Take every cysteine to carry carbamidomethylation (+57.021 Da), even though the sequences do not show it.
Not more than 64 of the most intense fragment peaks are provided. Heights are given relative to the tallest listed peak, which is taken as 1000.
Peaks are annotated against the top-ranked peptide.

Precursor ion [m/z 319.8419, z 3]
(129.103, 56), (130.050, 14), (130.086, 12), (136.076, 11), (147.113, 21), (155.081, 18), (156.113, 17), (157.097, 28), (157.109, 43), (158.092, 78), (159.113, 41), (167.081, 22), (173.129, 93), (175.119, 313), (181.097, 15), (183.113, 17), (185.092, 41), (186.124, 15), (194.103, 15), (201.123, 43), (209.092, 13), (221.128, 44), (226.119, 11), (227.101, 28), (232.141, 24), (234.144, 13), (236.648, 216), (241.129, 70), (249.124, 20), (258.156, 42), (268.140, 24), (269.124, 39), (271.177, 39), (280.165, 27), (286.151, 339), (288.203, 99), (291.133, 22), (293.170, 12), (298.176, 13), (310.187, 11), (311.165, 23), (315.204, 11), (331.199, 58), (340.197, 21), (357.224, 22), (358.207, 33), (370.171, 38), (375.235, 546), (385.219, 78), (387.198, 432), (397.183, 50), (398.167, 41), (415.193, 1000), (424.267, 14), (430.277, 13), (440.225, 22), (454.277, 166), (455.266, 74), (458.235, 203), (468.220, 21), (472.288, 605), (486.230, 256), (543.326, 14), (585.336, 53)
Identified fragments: 415.193 (b3), 472.288 (y4), 375.235 (y3), 387.198 (a3), 286.151 (b2), 175.119 (y1), 486.230 (b4), 236.648 (y4^2), 458.235 (a4), 454.277 (y4-H2O), 288.203 (y2), 173.129 (internal SL-CO), 158.092 (y1-NH3), 397.183 (b3-H2O), 157.109 (y1-H2O), 201.123 (internal SL), 258.156 (a2), 398.167 (b3-NH3), 185.092 (internal PS), 269.124 (b2-NH3), 271.177 (y2-NH3), 358.207 (y3-NH3), 157.097 (internal PS-CO), 280.165 (internal PSL-H2O), 268.140 (b2-H2O), 167.081 (internal PS-H2O), 357.224 (y3-H2O), 468.220 (b4-H2O), 183.113 (internal SL-H2O), 543.326 (y5), 298.176 (internal PSL)
Peptide matches:
1. REEAPSLR	very strong, 99%
Elemental formula: C39H68N14O14
Monoisotopic mass: 956.5039 Da
Matched intensity: 84%
Bonds covered: 6 of 7
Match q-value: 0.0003
Protein: Fibrinogen beta chain (FGB, P02675)
Residues: 53-60
Taxon: Homo sapiens
Observed mass: 956.504 Da
Residues whose order the peaks leave open: R1-E2

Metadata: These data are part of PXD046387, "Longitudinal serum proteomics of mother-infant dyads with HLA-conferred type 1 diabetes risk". In terms of species, the sample is from Homo sapiens. Serum diluted in 8 M urea, reduced (DTT), alkylated (IAA), trypsin digested, SepPak desalted; 500 ng on EASY-nLC 1200 with 40 cm C18 column, Q Exactive HF, data-dependent top-15 HCD. Recorded for this sample: material: cord blood serum; clinical group: HLA-conferred type 1 diabetes risk; time: birth. The protease used was trypsin. Instrument: Q Exactive HF; fragmentation: HCD.